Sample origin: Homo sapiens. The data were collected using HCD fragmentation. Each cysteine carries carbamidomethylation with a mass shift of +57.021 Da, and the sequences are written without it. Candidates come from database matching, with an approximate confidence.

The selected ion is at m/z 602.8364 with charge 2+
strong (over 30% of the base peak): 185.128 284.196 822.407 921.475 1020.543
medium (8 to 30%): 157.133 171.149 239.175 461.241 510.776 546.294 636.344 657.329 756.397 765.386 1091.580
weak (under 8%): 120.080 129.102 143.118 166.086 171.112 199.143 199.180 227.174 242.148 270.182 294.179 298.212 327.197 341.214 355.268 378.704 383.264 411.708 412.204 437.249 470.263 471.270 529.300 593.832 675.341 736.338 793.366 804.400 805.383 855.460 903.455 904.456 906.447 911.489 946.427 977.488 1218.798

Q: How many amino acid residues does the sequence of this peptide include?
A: It has 11 residues.

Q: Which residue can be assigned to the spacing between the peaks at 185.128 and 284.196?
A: A difference of 99.068 is observed; it matches valine (V), residue mass 99.068.

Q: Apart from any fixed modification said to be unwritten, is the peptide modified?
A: Negative.

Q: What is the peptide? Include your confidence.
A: IAVVGEGREKF, confident

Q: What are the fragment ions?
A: 120.080 immonium F | 143.118 internal-AV-28 | 157.133 a2 | 166.086 y1 | 171.112 internal-AV | 171.149 internal-VV-28 | 185.128 b2 | 199.143 internal-VV | 270.182 internal-AVV | 284.196 b3 | 294.179 y2 | 355.268 a4 | 383.264 b4 | 411.708 y7^2 | 461.241 y8^2 | 510.776 y9^2 | 546.294 y10^2 | 593.832 prec-18^2 | 636.344 y5 | 765.386 y6 | 804.400 y7-18 | 805.383 y7-17 | 822.407 y7 | 904.456 y8-17 | 911.489 b9 | 921.475 y8 | 1020.543 y9 | 1091.580 y10

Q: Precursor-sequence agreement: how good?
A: The calculated m/z is 602.8379, so the error is -2.4 ppm.

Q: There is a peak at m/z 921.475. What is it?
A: Assignment for m/z 921.475: y8, i.e. the last 8 residues (VGEGREKF), charge 1+.

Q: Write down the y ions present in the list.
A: y1, y2, y5, y6, y7, y8, y9 and y10.

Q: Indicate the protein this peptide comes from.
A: WD repeat-containing protein 1 (WDR1, O75083), residues 117 to 127.